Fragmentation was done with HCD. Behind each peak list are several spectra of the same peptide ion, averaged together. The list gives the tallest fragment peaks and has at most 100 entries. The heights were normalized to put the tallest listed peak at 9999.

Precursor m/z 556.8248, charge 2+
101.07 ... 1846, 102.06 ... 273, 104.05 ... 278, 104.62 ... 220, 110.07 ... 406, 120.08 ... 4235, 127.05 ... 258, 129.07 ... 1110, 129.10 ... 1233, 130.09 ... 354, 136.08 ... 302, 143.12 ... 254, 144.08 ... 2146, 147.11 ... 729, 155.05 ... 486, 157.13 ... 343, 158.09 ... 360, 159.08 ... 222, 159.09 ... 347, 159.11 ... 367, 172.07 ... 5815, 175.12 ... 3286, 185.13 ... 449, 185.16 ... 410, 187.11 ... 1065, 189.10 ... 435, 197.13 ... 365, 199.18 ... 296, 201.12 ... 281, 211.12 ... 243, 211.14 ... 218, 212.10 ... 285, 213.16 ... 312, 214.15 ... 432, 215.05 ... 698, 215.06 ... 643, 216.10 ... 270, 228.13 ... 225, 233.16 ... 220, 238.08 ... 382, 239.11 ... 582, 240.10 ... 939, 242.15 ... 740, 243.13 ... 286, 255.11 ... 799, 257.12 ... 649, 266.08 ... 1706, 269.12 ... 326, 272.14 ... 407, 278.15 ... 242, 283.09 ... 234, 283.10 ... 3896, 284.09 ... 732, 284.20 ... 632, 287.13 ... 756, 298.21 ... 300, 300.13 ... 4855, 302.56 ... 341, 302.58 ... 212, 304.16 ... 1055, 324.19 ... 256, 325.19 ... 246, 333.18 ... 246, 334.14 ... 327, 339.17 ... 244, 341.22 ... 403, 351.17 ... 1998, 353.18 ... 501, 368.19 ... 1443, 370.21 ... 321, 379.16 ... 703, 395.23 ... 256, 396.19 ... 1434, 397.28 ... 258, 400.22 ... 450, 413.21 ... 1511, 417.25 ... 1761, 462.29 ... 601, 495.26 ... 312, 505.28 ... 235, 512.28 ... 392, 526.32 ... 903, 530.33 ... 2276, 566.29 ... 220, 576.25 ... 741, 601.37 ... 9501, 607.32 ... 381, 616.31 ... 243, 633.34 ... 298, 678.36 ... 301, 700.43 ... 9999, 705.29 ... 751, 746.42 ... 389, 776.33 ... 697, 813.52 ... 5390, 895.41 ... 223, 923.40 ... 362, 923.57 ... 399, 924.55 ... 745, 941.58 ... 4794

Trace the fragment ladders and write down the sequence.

For the precursor at m/z 556.8248 in charge state 2+, the neutral mass is 1111.635 Da.

y ions: C-terminus first, starting mass water plus a proton (19.018):
y1 175.12: +156.10 = R
y2 304.16: +129.04 = E
y3 417.25: +113.09 = L/I
y4 530.33: +113.08 = L/I
y5 601.37: +71.04 = A
y6 700.43: +99.06 = V
y7 813.52: +113.09 = L/I
y8 941.58: +128.06 = Q
From the final y ion to the full peptide (MH+): 171.06 = a mass that would fit G + N

b series, reading in from the N-terminus, initial value a proton (1.007):
b 172.07: +171.06 = a mass that would fit G + N
b 300.13: +128.06 = Q
b 413.21: +113.08 = L/I
b 512.28: +99.07 = V

These singly charged ions give only part of the sequence: [171.06]QLVALLER. Leu and Ile weigh the same, so both are written L.

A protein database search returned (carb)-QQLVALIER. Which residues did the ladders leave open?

171.06 = (carb)-Q (calculated 171.064)
Calculated mass 1111.635 Da; observed 1111.635 Da.

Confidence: 99%
Identified fragments: y1 = 175.12, y2 = 304.16, y3 = 417.25, y4 = 530.33, y5 = 601.37, y6 = 700.43, y7 = 813.52, y8 = 941.58, b1 = 172.07, b2 = 300.13, b3 = 413.21, b4 = 512.28, y1-NH3 = 158.09, y2-NH3 = 287.13, y3-NH3 = 400.22, y8-H2O = 923.57, y8-NH3 = 924.55, y8-H2O^2 = 462.29, b2-NH3 = 283.10, b3-NH3 = 396.19, b4-NH3 = 495.26, b5-NH3 = 566.29, a1 = 144.08, a2 = 272.14, AL-CO internal = 157.13, AL internal = 185.13, LV-CO internal = 185.16, LV internal = 213.16, QL-CO internal = 214.15, QL internal = 242.15, IE internal = 243.13, LVA internal = 284.20, ALI internal = 298.21, QLV internal = 341.22, LVAL internal = 397.28, imm. Q = 101.07, imm. E = 102.06